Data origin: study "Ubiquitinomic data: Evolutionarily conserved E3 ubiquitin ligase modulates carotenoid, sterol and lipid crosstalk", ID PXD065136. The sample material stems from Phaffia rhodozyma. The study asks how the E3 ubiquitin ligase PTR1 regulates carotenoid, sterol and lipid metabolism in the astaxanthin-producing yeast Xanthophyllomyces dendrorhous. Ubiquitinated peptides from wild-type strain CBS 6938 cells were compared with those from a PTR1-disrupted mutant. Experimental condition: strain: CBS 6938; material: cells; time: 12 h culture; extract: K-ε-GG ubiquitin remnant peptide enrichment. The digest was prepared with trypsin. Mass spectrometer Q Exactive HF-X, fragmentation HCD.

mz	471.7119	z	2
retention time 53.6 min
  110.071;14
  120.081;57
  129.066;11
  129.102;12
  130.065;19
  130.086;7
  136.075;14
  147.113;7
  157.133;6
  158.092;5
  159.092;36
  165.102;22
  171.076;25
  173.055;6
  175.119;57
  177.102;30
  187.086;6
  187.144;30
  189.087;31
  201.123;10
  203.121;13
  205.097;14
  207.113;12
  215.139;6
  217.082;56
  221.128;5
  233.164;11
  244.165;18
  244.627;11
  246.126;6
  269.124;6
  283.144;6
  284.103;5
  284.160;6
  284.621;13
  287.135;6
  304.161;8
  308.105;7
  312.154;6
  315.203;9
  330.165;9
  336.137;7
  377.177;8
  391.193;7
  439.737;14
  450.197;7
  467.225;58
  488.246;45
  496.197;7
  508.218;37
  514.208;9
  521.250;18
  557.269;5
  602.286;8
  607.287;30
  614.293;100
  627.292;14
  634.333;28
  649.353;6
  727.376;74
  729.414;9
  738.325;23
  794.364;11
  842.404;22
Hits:
- GFMVMSDR: high, 99%
Formula: C39H63N11O12S2; Calculated monoisotopic mass: 941.4099 Da; Cleavages seen: 5 of 7; Taxon: Phaffia rhodozyma; Neutral mass: 941.409 Da
What each peak is: Imm-F at 120.081, y1-NH3+ at 158.092, y1+ at 175.119, a2+ at 177.102, b2-H2O+ at 187.086, b2+ at 205.097, b3+ at 336.137, y3+ at 377.177, y4+ at 508.218, y5+ at 607.287, y6+ at 738.325
Likely co-fragmented peptide: TDLFYER, charge 2, m/z 472.23; its peaks: b2+ at 217.082, y2+ at 304.161, b3+ at 330.165, y3+ at 467.225, y4+ at 614.293, y5+ at 727.376, y6+ at 842.404